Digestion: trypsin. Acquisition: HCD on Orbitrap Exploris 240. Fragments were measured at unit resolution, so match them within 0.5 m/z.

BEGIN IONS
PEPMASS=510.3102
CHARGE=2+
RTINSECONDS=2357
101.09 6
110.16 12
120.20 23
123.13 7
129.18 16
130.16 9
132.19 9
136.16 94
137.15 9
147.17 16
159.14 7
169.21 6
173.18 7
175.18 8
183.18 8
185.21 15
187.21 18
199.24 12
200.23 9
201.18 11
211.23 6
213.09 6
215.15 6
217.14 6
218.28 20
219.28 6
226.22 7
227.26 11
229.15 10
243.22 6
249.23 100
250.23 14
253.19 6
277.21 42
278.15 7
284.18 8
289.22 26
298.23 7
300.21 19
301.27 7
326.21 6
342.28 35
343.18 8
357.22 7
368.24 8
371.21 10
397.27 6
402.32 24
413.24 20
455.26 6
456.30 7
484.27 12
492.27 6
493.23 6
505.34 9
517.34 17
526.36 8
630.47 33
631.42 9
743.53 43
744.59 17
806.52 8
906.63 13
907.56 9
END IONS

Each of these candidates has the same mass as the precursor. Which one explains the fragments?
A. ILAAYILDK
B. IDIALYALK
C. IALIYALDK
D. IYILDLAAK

Pick D, IYILDLAAK. For the b and y ions, the match counts are 6 for A, 6 for B, 4 for C and 10 for D.

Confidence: 99%
Matched peaks:
ion	m/z
a2	249.23
imm Y	136.16
y7	743.53
b2	277.21
y6	630.47
y3	289.22
y4	402.32
y2	218.28
y7 M+1	744.59
y5	517.34
y1	147.17
y1-H2O	129.18
y8	906.63
y2-NH3	201.18
y6 M+1	631.42
y8 M+1	907.56